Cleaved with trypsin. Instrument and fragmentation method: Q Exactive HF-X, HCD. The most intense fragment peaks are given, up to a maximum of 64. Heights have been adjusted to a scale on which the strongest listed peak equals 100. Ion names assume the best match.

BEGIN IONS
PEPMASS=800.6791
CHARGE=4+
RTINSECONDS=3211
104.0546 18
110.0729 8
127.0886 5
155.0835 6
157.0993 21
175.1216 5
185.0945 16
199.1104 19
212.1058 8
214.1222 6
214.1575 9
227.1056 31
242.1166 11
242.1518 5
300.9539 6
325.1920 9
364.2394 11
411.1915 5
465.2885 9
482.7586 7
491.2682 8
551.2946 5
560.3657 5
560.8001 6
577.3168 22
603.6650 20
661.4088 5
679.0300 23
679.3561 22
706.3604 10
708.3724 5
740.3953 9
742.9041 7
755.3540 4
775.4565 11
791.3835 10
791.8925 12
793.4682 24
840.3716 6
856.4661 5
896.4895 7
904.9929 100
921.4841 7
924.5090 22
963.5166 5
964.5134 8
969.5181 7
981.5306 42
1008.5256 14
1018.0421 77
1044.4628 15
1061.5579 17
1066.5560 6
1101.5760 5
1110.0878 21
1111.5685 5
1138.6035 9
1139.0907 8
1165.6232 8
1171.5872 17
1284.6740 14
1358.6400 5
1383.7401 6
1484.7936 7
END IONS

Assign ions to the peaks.
m/z 175.1216: y1 +R
m/z 577.3168: y5
m/z 706.3604: y6 +E
m/z 921.4841: y8 +SK
m/z 1008.5256: y9 +S
m/z 1171.5872: y10 +Y
m/z 1284.6740: y11 +L
m/z 1383.7401: y12 +V
m/z 1484.7936: y13 +T
m/z 742.9041: y13(2+)
m/z 856.4661: y15(2+) +NL
m/z 904.9929: y16(2+) +P
m/z 603.6650: y16(3+)
m/z 969.5181: y17(2+) +E
m/z 1018.0421: y18(2+) +P
m/z 679.0300: y18(3+)
m/z 1061.5579: y19(2+) +S
m/z 1110.0878: y20(2+) +P
m/z 740.3953: y20(3+)
m/z 1138.6035: y21(2+) +G
m/z 364.2394: b3 +ILH
m/z 465.2885: b4 +T
m/z 793.4682: b7 +LTN
m/z 924.5090: b8 +M
m/z 981.5306: b9 +G
m/z 491.2682: b9(2+)
m/z 1165.6232: b11 +PS
m/z 1101.5760: y20-NH3(2+)
m/z 560.3657: b5-H2O
m/z 661.4088: b6-H2O
m/z 775.4565: b7-H2O
m/z 963.5166: b9-H2O
m/z 964.5134: b9-NH3
m/z 482.7586: b9-NH3(2+)
m/z 127.0886: internal-GP-CO
m/z 155.0835: internal-GP
m/z 157.0993: internal-PS-CO
m/z 185.0945: internal-PS
m/z 199.1104: internal-PT
m/z 212.1058: internal-PN
m/z 227.1056: internal-PE
m/z 242.1166: internal-GPS
m/z 325.1920: internal-PNL
m/z 411.1915: internal-PSPE
m/z 104.0546: imm M
m/z 110.0729: imm H

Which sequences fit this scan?
ILHTLTNMGPSPEPNLTVLYSSKEPTGFR
Conf.: very strong

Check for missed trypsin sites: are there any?
1 found, after K23.

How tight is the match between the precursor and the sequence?
A theoretical m/z of 800.6669 puts the error at +15.3 ppm.

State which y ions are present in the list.
y1, y5, y6, y8, y9, y10, y11, y12, y13, y15, y16, y17, y18, y19, y20 and y21.